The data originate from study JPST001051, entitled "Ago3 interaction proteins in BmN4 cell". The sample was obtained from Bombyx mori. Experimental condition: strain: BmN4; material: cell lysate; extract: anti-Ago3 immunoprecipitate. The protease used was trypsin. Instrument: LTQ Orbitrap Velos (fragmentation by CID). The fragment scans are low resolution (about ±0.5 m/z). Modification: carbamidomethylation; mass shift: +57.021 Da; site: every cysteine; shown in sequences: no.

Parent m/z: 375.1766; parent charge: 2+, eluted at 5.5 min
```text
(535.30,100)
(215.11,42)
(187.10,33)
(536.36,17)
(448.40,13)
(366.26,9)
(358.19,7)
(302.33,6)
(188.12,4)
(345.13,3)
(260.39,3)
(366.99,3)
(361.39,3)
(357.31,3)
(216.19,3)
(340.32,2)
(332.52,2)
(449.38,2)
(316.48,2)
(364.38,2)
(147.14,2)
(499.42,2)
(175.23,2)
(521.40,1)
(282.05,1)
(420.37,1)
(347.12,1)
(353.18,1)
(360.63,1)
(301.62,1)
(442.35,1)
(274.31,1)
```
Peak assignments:
m/z 187.10: a2
m/z 215.11: b2
m/z 302.33: b3
m/z 361.39: y3
m/z 366.26: p-H2O²⁺
m/z 448.40: y4
m/z 449.38: y4 13C
m/z 535.30: y5
m/z 536.36: y5 13C
Best candidate: DVSSADR
Confidence in the match: 90%
PTMs: none; Elemental formula: C28H48N10O14; Monoisotopic mass: 748.3351 Da; Bonds covered: 3 of 6; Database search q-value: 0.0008